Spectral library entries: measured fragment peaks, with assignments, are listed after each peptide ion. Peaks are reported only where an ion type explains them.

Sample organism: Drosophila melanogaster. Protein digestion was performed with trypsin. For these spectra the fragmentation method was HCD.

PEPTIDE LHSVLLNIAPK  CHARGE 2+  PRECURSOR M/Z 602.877
<110.072, 30> Imm-H;
<129.103, 17> y1-H2O;
<130.087, 5> y1-NH3;
<147.113, 13> y1;
<169.098, 4> internal-AP;
<200.140, 10> internal-LN-CO;
<223.156, 27> a2;
<225.099, 10> internal-HS;
<226.156, 13> y2-H2O;
<228.135, 8> internal-LN;
<244.167, 73> y2;
<251.151, 100> b2;
<299.173, 4> internal-NIA;
<300.193, 7> internal-SVL;
<315.204, 15> y3;
<320.173, 9> b3-H2O;
<338.184, 15> b3;
<341.219, 8> internal-LLN;
<412.258, 4> internal-LNIA;
<419.241, 7> b4-H2O;
<428.288, 4> y4;
<437.252, 7> b4;
<454.304, 4> internal-LLNI;
<537.330, 8> y10-H2O²⁺;
<542.333, 8> y5;
<546.334, 14> y10²⁺;
<550.338, 9> b5;
<593.872, 7> precursor-H2O²⁺;
<655.417, 9> y6;
<663.420, 6> b6;
<759.454, 4> b7-H2O;
<768.502, 12> y7;
<777.465, 16> b7;
<867.570, 17> y8;
<890.552, 4> b8;
<936.591, 3> y9-H2O;
<943.577, 6> b9-H2O;
<954.602, 65> y9;
<961.591, 6> b9
Est. probability: 99%

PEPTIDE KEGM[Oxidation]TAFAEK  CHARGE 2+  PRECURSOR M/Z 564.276
<101.108, 6> a1;
<102.056, 8> Imm-E;
<120.081, 9> Imm-F;
<129.103, 100> y1-H2O;
<130.087, 23> y1-NH3;
<147.113, 33> y1;
<240.135, 27> b2-H2O;
<241.119, 4> b2-NH3;
<258.146, 21> b2;
<276.156, 11> y2;
<347.194, 11> y3;
<494.262, 7> y4;
<532.276, 11> precursor-CH4SO²⁺;
<555.765, 9> precursor-NH3²⁺;
<634.286, 10> b6;
<666.350, 4> y6;
<717.360, 7> b7-CH4SO;
<781.357, 8> b7;
<788.395, 9> b8-CH4SO;
<806.407, 27> y8-CH4SO;
<852.394, 8> b8;
<870.409, 19> y8;
<917.435, 11> b9-CH4SO;
<935.450, 21> y9-CH4SO;
<981.439, 9> b9;
<999.450, 16> y9
Est. probability: 99%

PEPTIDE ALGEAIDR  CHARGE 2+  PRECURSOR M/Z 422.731
<102.056, 4> Imm-E;
<157.134, 78> a2;
<158.093, 3> y1-NH3;
<175.120, 21> y1;
<185.129, 25> b2;
<242.151, 4> b3;
<258.110, 7> internal-GEA;
<273.120, 3> y2-NH3;
<290.147, 3> y2;
<300.156, 5> internal-LGE;
<371.193, 3> b4;
<403.230, 5> y3;
<474.269, 20> y4;
<603.310, 8> y5;
<660.334, 100> y6;
<773.416, 3> y7
Est. probability: 99%